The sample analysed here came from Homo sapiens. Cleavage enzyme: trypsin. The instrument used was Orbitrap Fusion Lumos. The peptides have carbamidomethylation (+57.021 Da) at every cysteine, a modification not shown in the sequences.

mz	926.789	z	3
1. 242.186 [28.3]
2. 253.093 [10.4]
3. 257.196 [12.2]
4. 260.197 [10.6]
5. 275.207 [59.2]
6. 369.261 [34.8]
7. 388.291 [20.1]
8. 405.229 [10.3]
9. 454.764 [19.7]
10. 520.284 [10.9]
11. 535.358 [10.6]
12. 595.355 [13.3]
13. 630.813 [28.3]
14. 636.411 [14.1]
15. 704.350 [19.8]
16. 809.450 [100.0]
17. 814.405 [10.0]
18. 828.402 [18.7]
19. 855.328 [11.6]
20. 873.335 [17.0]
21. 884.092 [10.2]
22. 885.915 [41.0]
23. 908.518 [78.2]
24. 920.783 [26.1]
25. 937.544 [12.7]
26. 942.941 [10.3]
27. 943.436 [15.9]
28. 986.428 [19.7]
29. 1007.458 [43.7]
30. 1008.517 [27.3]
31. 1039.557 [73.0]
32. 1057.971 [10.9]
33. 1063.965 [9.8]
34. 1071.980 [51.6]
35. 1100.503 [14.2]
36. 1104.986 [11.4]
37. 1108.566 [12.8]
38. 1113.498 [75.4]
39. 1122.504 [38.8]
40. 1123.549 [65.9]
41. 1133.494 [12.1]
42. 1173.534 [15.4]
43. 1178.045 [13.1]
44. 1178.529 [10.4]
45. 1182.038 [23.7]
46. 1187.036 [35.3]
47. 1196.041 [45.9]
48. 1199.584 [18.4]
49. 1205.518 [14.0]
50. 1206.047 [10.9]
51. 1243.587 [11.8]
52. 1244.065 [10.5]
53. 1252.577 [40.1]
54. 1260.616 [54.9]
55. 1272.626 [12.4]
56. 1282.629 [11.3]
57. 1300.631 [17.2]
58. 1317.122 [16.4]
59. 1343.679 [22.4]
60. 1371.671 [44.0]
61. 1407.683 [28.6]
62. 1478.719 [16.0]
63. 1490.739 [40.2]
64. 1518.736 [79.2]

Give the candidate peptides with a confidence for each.
LVRPEVDVMCTAFHDNEETFLKK (0.99)

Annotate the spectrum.
242.186 (internal LK), 253.093 (internal HD), 257.196 (y2-H2O), 275.207 (y2), 369.261 (b3), 388.291 (y3), 405.229 (b7^2), 454.764 (b8^2), 520.284 (b9^2), 535.358 (y4), 595.355 (b5), 630.813 (y10^2), 636.411 (y5), 704.350 (y11^2), 809.450 (b7), 828.402 (b14^2), 885.915 (b15^2), 908.518 (b8), 920.783 (parent-H2O^3), 942.941 (b16^2), 943.436 (b16^2 13C), 1007.458 (b17^2), 1039.557 (b9), 1071.980 (b18^2), 1113.498 (b19-H2O^2), 1122.504 (b19^2), 1123.549 (y9), 1187.036 (b20-H2O^2), 1196.041 (b20^2), 1199.584 (b10), 1243.587 (y10-NH3), 1244.065 (b21-NH3^2), 1252.577 (b21^2), 1260.616 (y10), 1282.629 (b11-H2O), 1300.631 (b11), 1343.679 (a12), 1371.671 (b12), 1407.683 (y11), 1478.719 (y12), 1490.739 (a13), 1518.736 (b13)

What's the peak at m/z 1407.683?
m/z 1407.683 is identified as y11, representing the last 11 residues (FHDNEETFLKK), charge 1+.

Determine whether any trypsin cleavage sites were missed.
Missed sites: 1, after K22.